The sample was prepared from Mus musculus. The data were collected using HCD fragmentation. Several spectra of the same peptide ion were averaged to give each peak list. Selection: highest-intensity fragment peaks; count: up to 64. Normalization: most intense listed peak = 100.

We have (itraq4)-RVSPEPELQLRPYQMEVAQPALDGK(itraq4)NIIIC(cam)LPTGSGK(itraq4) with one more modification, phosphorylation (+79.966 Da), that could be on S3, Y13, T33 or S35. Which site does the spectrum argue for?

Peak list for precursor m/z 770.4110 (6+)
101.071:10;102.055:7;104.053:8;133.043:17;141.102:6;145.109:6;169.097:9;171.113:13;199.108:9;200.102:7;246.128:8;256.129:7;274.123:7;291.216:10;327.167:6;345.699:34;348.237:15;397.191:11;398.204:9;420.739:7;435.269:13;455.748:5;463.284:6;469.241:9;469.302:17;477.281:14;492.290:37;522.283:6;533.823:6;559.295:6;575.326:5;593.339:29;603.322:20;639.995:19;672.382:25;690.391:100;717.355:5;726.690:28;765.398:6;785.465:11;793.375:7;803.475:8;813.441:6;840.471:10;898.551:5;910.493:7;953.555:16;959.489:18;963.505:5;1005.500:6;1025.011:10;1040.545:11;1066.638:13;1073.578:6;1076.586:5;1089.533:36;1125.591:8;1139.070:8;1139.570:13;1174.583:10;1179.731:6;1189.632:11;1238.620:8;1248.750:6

A modification at S3 accounts for b5(2+) at 397.191, b11(2+) at 765.398 and b5 at 793.375, whereas one at Y13 does not. The evidence from y6(2+) at 345.699, y6 at 690.391 and b16(2+) at 1089.533 fits S3 and not T33. Evidence: y4 at 492.290, y6 at 690.391 and b16(2+) at 1089.533. Fits S3. Does not fit S35. Position of the modification: S3. Written out: (itraq4)-RVS(ph)PEPELQLRPYQMEVAQPALDGK(itraq4)NIIIC(cam)LPTGSGK(itraq4).

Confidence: almost certain, 99%
Annotated peaks:
m/z 101.071: imm. Q
m/z 102.055: imm. E
m/z 104.053: imm. M
m/z 133.043: imm. C(cam)
m/z 141.102: internal-PA-28
m/z 145.109: intact tag
m/z 169.097: internal-PA
m/z 171.113: internal-VA
m/z 199.108: internal-PT
m/z 200.102: internal-AQ
m/z 246.128: internal-IC(cam)-28
m/z 256.129: internal-PTG
m/z 274.123: internal-IC(cam)
m/z 291.216: y1
m/z 345.699: y6(2+)
m/z 348.237: y2
m/z 397.191: b5(2+)
m/z 435.269: y3
m/z 469.302: b3-98
m/z 492.290: y4
m/z 559.295: internal-DGK(itraq4)N
m/z 575.326: y5-18
m/z 593.339: y5
m/z 639.995: b14(3+)
m/z 672.382: y6-18
m/z 690.391: y6
m/z 726.690: b16(3+)
m/z 765.398: b11(2+)
m/z 785.465: y7-18
m/z 793.375: b5
m/z 803.475: y7
m/z 910.493: b14-98(2+)
m/z 959.489: b14(2+)
m/z 963.505: y8
m/z 1025.011: b15(2+)
m/z 1040.545: b16-98(2+)
m/z 1076.586: y9
m/z 1089.533: b16(2+)
m/z 1125.591: b18-98(2+)
m/z 1139.070: b17(2+)
m/z 1139.570: b17(2+) 13C
m/z 1174.583: b18(2+)
m/z 1238.620: b19(2+)